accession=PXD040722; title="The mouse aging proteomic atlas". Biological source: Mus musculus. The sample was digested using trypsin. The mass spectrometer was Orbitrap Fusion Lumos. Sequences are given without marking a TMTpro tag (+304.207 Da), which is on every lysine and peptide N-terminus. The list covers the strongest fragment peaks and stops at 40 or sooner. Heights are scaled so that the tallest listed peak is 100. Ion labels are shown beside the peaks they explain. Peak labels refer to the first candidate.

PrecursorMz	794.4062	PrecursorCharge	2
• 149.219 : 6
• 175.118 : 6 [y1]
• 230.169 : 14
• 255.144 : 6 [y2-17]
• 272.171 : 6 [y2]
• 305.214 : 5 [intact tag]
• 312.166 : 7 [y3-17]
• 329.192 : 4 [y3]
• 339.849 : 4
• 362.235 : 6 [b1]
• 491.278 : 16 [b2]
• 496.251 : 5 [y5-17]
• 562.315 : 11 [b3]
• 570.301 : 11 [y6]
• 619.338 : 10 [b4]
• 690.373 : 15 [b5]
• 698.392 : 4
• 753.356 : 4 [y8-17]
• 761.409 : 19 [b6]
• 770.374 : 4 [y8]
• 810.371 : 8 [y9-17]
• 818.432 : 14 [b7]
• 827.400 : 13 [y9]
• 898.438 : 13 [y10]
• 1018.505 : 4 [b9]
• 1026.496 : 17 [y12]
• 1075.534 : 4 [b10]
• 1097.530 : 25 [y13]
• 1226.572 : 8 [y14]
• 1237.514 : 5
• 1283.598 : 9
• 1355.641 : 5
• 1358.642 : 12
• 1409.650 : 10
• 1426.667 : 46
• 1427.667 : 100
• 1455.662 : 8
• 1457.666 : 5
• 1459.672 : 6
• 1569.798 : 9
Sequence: GEAGAAGP(ox)SGP(ox)AGPR (0.75)
Measured neutral mass: 1586.798 Da